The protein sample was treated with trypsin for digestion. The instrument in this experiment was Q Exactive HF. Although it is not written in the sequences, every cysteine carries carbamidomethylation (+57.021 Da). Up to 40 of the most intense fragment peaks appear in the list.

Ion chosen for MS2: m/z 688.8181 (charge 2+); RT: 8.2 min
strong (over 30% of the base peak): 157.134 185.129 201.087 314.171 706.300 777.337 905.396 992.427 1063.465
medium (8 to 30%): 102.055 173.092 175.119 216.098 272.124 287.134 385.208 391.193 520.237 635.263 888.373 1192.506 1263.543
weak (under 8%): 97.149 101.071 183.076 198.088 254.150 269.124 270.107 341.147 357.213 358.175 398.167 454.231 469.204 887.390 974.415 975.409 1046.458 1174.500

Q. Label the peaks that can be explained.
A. 175.119: y1, 391.193: y3, 520.237: y4, 635.263: y5, 706.300: y6, 777.337: y7, 905.396: y8, 992.427: y9, 1063.465: y10, 1192.506: y11, 1263.543: y12, 185.129: b2, 314.171: b3, 385.208: b4, 287.134: y2-NH3, 887.390: y8-H2O, 888.373: y8-NH3, 974.415: y9-H2O, 975.409: y9-NH3, 1174.500: y11-H2O, 454.231: b5-H2O, 157.134: a2, 357.213: a4, 173.092: internal AE-CO, 183.076: internal AE-H2O, 198.088: internal SQ-H2O, 201.087: internal AE, 216.098: internal SQ, 272.124: internal AEA, 358.175: internal ASQA, 101.071: imm Q, 102.055: imm E

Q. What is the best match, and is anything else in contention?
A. LAEASQAADESER
Conf.: 0.99

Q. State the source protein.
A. Tropomyosin (P31816, Locusta migratoria), residues 113 to 125; the same sequence is also encoded elsewhere (other genes: 1).